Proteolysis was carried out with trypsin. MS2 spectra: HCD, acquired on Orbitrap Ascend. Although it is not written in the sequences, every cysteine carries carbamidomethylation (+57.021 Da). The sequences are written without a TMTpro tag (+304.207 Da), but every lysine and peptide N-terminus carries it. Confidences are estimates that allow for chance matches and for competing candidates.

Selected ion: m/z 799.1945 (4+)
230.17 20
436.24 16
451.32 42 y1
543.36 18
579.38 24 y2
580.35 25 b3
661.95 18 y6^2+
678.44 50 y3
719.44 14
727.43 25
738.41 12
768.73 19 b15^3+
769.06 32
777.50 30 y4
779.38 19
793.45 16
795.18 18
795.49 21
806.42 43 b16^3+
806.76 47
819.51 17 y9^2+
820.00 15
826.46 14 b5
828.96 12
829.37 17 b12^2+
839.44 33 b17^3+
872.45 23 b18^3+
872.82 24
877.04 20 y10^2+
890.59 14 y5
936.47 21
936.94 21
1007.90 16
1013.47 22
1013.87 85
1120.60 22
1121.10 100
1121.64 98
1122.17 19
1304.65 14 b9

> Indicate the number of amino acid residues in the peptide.
The peptide is 20 residues long.

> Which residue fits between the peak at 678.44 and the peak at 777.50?
gap=99.06; residue=valine (V); residue mass=99.07

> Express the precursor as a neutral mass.
Evaluating 4 × (m/z − 1.00728) gives 3192.749 Da.

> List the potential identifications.
GFAFVTFDDHDTVDKIVVQK
Conf.: confident

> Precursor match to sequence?
Calc. m/z 799.1983, error -4.8 ppm.

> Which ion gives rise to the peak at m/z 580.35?
The annotation at m/z 580.35 is b3, which stands for the first 3 residues (GFA), charge 1+.

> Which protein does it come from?
Heterogeneous nuclear ribonucleoprotein A3 (HNRNPA3, P51991, Homo sapiens), residues 168 to 187; the same sequence is also encoded elsewhere (other genes: 2).

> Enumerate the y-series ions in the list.
y1, y2, y3, y4, y5, y6, y9 and y10.